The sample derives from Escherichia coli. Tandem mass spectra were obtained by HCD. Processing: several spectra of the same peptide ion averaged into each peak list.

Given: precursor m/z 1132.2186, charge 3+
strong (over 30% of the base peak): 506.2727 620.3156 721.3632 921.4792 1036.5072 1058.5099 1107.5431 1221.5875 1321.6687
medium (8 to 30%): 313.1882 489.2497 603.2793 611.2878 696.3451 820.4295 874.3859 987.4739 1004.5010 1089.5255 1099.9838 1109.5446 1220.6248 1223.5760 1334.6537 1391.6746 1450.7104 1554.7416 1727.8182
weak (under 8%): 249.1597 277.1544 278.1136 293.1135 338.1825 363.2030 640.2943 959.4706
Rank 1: MLNGSHSFLAYLGYLGGYETIADTVTNPAYR - secure, 99%
Calculated mass: 3393.6340 Da
Bonds covered: 20 of 30
Protein: D-mannonate oxidoreductase (uxuB, P39160)
Species: Escherichia coli
Order not shown by the fragments: M1-H6, S7-F8, G16-Y18, P28-A29, Y30-R31
Explained peaks: 249.1597: internal-YL-CO; 277.1544: internal-YL; 278.1136: internal-GGY; 293.1135: internal-YE; 338.1825: y2; 489.2497: y4-NH3; 506.2727: y4; 603.2793: y5-NH3; 611.2878: b11++; 620.3156: y5; 640.2943: b6; 696.3451: b13++; 721.3632: y6; 820.4295: y7; 874.3859: b8; 921.4792: y8; 959.4706: a9; 987.4739: b9; 1036.5072: y9; 1058.5099: b10; 1089.5255: y10-H2O; 1107.5431: y10; 1220.6248: y11; 1221.5875: b11; 1321.6687: y12; 1334.6537: b12; 1391.6746: b13; 1450.7104: y13; 1554.7416: b14; 1727.8182: y16